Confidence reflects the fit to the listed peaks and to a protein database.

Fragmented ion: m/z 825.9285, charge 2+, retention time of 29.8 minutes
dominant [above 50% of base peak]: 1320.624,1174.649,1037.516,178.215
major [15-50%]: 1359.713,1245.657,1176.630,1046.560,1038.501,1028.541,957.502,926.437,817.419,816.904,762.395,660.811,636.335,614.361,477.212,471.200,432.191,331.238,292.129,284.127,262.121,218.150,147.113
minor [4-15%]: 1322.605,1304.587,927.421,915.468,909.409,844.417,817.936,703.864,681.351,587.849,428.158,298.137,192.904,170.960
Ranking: {"SGFNAPEAIKPADIAK with a sodium ion in place of a proton (+21.982 Da); the site is not settled": 0.90}
Protein: Uncharacterized protein (I4F81_002466, A0ACC3BQH7) | Neutral mass: 1649.842 Da
Peak identities:
  147.113 y1
  218.150 y2
  262.121 internal FN
  284.127 internal PAD
  292.129 b3
  331.238 y3
  477.212 b5
  614.361 y6
  660.811 b13 2+
  817.419 prec-NH3 2+
  909.409 b9
  1037.516 b10
  1174.649 y11
  1320.624 b13
  1359.713 y13

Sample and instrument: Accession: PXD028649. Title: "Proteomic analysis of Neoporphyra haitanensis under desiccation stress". The analysed material came from Pyropia haitanensis. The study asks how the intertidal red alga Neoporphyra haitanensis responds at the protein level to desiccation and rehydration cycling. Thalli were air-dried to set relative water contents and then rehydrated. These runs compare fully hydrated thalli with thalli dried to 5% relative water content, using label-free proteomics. Sample conditions: material: thalli; treatment: desiccation to 5% relative water content. The proteins were cleaved with trypsin. Which instrument and fragmentation? Orbitrap Fusion Lumos and HCD.